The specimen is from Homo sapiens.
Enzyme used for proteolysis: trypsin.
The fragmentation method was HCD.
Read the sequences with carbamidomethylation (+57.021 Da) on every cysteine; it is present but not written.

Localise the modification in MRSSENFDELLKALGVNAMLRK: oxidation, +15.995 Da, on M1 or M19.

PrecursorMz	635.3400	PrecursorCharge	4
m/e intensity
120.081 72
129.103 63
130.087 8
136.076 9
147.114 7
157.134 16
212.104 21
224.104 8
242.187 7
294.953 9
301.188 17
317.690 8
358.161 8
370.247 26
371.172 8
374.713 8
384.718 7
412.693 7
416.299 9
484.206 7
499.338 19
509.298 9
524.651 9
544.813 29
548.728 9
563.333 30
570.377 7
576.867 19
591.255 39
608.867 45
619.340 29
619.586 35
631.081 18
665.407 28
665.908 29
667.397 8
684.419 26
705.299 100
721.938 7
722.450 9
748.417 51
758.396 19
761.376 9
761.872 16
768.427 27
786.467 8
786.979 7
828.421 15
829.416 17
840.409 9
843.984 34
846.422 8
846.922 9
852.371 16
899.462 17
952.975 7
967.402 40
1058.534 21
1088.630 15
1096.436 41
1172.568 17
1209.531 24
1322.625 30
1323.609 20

y11++ at 608.867, b6 at 705.299 and y6 at 748.417 can be explained by M19 but not by M1. M19 bears the modification, and the peptide is MRSSENFDELLKALGVNAM(+15.99)LRK.

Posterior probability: 90%
Interpreted peaks: 120.081 (Imm-F); 129.103 (y1-H2O); 130.087 (y1-NH3); 147.114 (y1); 242.187 (LK internal); 317.690 (y5++); 358.161 (b3-NH3); 370.247 (KALG internal); 374.713 (y6++); 416.299 (y3); 484.206 (b8++); 499.338 (y4-CH4SO); 509.298 (y9++); 524.651 (y14+++); 544.813 (y10++); 548.728 (b9++); 563.333 (y4); 570.377 (y5-CH4SO); 576.867 (y11-CH4SO++); 591.255 (b5); 608.867 (y11++); 619.340 (prec-CH4SO++++); 619.586 (prec-CH4SO++++ isotope); 631.081 (prec-NH3++++); 665.407 (y12++); 665.908 (y12++ isotope); 684.419 (y6-CH4SO); 705.299 (b6); 721.938 (y13++); 748.417 (y6); 761.376 (b13++); 786.467 (y14++); 843.984 (y15++); 846.422 (b15++); 846.922 (b15++ isotope); 852.371 (b7); 952.975 (b17++); 967.402 (b8); 1088.630 (y10); 1096.436 (b9); 1209.531 (b10); 1322.625 (b11)